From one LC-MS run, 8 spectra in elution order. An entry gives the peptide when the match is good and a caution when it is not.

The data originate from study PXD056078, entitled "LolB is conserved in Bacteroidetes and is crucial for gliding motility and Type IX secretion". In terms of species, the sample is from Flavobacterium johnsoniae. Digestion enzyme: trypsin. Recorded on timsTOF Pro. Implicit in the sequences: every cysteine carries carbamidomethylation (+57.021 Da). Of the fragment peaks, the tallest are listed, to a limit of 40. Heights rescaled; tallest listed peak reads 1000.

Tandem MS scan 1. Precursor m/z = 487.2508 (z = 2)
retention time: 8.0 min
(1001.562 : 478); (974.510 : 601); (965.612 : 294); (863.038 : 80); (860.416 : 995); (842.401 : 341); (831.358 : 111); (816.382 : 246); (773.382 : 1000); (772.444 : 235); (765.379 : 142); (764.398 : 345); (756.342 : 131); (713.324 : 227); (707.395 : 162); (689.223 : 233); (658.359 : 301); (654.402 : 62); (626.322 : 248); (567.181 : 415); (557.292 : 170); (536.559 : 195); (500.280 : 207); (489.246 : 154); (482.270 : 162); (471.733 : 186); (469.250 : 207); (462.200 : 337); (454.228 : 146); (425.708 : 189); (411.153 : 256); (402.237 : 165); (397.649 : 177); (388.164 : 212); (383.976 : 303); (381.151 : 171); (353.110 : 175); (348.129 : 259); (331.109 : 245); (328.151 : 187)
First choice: ISDGTPQQK
Probability correct: 0.90
PTMs: none | Calculated mass: 972.4876 Da | Intensity explained: 29%
What each peak is:
  500.28 y4
  658.36 y6
  773.38 y7
  860.42 y8
  482.27 y4-H2O
  756.34 y7-NH3
  842.40 y8-H2O

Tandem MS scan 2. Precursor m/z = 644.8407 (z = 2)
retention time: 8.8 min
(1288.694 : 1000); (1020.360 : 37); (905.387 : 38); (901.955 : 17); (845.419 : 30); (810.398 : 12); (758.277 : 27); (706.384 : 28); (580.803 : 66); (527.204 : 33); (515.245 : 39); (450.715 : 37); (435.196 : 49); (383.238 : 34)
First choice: not identified

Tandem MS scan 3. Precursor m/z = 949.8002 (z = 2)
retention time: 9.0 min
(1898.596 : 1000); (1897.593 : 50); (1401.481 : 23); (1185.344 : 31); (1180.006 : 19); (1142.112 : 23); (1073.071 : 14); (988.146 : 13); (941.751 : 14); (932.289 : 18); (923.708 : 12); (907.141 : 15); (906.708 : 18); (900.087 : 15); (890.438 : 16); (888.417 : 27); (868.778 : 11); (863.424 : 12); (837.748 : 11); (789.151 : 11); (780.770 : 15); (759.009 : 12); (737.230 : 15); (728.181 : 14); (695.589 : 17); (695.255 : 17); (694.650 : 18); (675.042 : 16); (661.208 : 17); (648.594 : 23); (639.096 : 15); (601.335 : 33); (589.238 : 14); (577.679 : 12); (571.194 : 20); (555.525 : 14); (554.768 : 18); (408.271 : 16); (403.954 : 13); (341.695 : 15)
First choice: not identified

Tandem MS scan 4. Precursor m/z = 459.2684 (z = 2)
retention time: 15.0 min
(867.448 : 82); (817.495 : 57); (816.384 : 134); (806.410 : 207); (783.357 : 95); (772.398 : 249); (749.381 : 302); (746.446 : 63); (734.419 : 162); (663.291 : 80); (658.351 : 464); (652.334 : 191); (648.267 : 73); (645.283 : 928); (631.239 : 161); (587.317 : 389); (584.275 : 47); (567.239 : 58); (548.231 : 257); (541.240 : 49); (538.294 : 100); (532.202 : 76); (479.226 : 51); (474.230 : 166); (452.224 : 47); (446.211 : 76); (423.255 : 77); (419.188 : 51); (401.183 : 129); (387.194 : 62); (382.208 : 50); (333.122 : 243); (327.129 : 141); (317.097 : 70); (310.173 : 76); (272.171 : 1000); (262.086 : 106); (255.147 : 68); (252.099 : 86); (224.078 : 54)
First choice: unidentified
Several fragments fit a peptide of similar m/z: M[Oxidation]NALSDPR (2+), giving b2 262.09, y2 272.17, b3 333.12, y4 474.23, y5 587.32, b6 648.27, y6 658.35, y7 772.40

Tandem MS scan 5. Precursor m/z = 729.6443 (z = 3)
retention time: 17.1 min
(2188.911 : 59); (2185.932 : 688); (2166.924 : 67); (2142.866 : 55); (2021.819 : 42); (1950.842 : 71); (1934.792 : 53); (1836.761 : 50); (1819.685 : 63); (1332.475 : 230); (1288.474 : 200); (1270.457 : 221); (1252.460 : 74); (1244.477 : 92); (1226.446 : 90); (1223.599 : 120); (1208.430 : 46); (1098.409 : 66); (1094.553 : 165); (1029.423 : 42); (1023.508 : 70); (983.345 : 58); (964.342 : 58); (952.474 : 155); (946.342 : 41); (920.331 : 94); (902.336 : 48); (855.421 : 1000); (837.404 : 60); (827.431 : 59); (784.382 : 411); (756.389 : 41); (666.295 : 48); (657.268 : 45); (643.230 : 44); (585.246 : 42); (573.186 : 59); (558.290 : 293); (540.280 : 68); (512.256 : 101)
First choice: unidentified

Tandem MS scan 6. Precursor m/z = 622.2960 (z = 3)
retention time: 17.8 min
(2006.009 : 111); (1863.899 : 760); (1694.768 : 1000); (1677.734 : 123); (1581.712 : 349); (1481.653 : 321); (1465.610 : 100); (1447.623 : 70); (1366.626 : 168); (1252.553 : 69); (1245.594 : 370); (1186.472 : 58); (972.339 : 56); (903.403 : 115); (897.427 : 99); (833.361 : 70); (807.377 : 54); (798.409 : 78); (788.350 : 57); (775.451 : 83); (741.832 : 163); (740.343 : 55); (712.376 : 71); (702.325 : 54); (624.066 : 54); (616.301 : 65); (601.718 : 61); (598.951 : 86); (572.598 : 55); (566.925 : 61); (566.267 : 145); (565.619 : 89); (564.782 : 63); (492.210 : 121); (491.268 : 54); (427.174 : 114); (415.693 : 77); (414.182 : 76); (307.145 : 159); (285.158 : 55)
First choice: unidentified

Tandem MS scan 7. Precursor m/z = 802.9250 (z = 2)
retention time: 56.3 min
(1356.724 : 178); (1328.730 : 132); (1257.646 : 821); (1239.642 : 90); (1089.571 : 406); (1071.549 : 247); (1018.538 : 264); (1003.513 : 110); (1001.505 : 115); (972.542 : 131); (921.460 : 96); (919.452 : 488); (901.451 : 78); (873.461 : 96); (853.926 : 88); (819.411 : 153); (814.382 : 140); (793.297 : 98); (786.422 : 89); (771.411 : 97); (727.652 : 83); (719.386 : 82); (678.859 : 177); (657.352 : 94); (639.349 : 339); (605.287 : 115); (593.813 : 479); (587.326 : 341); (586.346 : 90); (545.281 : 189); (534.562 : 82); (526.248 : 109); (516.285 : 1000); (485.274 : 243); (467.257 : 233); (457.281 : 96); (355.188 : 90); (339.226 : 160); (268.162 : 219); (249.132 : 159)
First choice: no peptide assigned

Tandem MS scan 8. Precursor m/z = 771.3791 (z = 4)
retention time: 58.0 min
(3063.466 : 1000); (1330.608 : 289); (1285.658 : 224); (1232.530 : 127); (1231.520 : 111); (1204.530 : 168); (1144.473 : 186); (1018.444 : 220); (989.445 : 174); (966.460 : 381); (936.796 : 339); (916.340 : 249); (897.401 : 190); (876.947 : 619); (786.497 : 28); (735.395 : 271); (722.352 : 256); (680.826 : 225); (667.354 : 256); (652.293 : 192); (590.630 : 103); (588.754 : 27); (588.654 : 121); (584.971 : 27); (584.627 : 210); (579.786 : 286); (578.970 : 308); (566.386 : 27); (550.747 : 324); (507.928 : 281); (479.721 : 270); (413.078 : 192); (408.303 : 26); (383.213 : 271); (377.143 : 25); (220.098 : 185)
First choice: none found